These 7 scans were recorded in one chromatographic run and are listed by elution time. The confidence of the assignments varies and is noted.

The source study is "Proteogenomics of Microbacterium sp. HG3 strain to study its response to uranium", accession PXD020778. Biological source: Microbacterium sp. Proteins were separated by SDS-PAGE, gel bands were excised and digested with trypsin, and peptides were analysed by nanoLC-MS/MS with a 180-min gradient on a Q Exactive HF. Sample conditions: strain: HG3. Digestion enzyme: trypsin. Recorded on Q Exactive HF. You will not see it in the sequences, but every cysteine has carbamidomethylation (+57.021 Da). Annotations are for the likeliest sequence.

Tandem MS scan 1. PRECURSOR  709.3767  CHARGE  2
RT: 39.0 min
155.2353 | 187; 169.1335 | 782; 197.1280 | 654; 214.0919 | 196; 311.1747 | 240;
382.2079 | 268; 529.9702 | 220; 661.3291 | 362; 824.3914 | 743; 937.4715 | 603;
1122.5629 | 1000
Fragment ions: 661.3291 y6, 824.3914 y7 +Y, 937.4715 y8 +L, 1122.5629 y10 +NA, 197.1280 b2 +VP, 169.1335 a2, 311.1747 int PVN, 382.2079 int PVNA
Suggested sequence: VPVNALYGAQ[Deamidated]TQR [uncertain]; else VPVNALYGAQTQ[Deamidated]R [uncertain]
Too few site-determining ions to place the modification firmly.
Neutral mass: 1416.739 Da

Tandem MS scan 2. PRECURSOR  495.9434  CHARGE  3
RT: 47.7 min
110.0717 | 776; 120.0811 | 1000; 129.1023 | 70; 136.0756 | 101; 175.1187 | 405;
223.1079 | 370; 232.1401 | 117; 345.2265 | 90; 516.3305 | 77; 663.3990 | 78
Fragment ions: 175.1187 y1 +R, 232.1401 y2 +G, 345.2265 y3 +L, 516.3305 b4, 663.3990 b5 +F, 120.0811 b2-NH3(2+), 110.0717 imm(H)
Suggested sequence: RVLFFPDQHLGR isolated at M+1 [probable]
Modified residues: none; Neutral mass: 1484.808 Da (M+1 peak)

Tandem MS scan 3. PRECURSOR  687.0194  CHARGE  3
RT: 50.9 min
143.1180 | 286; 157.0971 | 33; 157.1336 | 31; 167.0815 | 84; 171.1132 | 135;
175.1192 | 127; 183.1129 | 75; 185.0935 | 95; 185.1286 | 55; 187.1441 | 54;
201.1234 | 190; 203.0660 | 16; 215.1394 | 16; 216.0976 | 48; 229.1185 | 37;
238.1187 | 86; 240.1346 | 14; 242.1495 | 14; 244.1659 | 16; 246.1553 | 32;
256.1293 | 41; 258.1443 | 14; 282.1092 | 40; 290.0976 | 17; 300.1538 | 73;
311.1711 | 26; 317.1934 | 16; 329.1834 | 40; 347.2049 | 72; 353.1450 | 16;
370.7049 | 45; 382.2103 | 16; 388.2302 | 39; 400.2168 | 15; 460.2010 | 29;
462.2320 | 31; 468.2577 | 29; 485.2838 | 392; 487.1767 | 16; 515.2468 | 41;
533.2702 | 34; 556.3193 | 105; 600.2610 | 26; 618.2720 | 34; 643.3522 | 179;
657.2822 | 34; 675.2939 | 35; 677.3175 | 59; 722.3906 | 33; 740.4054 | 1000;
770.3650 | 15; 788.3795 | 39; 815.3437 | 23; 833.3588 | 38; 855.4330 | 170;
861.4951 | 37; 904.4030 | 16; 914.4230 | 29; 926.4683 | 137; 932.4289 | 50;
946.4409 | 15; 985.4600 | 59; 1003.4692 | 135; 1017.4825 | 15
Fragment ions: 175.1192 y1 +R, 246.1553 y2 +A, 317.1934 y3 +A, 388.2302 y4 +A, 485.2838 y5 +P, 556.3193 y6 +A, 643.3522 y7 +S, 740.4054 y8 +P, 370.7049 y8(2+), 855.4330 y9 +D, 926.4683 y10 +A, 171.1132 b2 +AV, 258.1443 b3 +S, 946.4409 b10, 1017.4825 b11 +A, 468.2577 y5-NH3, 722.3906 y8-H2O, 240.1346 b3-H2O, 143.1180 a2, 157.0971 int PS-CO, 157.1336 int AL-CO, 167.0815 int PS-H2O, 183.1129 int LS-H2O, 185.0935 int PS, 185.1286 int AL, 201.1234 int LS, 216.0976 int SQ, 238.1187 int PSA-H2O, 242.1495 int QL, 256.1293 int PSA, 300.1538 int LAD, 311.1711 int APAA, 329.1834 int SQL
Suggested sequence: AVSESSQLSGALADPSAPAAAR isolated at M+3 [secure]
Modified residues: none; Neutral mass: 2058.036 Da (M+3 peak)

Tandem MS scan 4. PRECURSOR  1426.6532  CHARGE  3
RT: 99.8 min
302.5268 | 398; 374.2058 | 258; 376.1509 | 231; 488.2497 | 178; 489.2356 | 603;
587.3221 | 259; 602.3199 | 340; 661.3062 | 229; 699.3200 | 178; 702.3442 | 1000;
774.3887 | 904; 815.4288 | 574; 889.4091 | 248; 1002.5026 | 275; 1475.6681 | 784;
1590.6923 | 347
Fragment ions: 661.3062 y5, 774.3887 y6 +I, 889.4091 y7 +D, 1002.5026 y8 +L, 1475.6681 y13, 1590.6923 y14 +D, 489.2356 b4, 602.3199 b5 +L, 815.4288 b7 +NV, 374.2058 int PYL, 376.1509 int DPY, 488.2497 int PYLN, 587.3221 int PYLNV, 702.3442 int PYLNVD
Suggested sequence: LDPYLNVDPGTMNPFQHGEVFVTDDGAETDLDIGHYER isolated at M+1 [uncertain]; else LDPYLNVDPGTMN[Deamidated]PFQHGEVFVTDDGAETDLDIGHYER [outside chance]
Either deamidation, or the instrument picked a heavier isotope.
Neutral mass: 4276.938 Da (M+1 peak)

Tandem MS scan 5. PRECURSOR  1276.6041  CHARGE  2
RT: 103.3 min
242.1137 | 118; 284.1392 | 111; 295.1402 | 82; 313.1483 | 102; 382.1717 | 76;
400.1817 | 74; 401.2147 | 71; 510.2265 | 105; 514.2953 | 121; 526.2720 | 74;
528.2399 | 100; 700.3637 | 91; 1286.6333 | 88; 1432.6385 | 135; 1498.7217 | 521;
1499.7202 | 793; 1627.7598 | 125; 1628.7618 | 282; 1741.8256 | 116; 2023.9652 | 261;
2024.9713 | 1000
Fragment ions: nothing assigned
Suggested sequence: no reliable match
Neutral mass: 2551.194 Da

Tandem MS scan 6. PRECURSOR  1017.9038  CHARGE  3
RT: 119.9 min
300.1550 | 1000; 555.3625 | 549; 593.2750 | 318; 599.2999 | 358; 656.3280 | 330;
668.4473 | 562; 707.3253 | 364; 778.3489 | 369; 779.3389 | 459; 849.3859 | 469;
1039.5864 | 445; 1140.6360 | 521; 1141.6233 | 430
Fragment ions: 555.3625 y5, 668.4473 y6 +L, 1039.5864 y10, 1140.6360 y11 +T, 656.3280 b7-H2O, 300.1550 int ADL
Suggested sequence: TSETLAAVSIPPSSTIQLLTANADLPIAVR isolated at M+2 [uncertain]
Neutral mass: 3050.690 Da (M+2 peak)

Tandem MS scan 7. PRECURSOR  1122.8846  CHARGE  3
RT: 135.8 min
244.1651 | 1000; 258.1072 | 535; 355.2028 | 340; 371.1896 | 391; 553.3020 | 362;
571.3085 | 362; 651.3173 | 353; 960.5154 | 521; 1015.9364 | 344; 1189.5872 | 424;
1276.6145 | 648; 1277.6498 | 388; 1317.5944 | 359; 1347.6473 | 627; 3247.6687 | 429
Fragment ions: 244.1651 y2 +PK, 651.3173 y5 +FME, 960.5154 y8 +PVI, 1189.5872 y10 +ND, 1276.6145 y11 +S, 1347.6473 y12 +A, 571.3085 b6, 1317.5944 b12, 355.2028 y3-H2O, 553.3020 b6-H2O, 258.1072 int QE, 371.1896 int IQE
Suggested sequence: VVSPSTPNDAYWM[Oxidation]IQEAIASNDPVIFMEPK isolated at M+1 [favoured]
Neutral mass: 3365.632 Da (M+1 peak)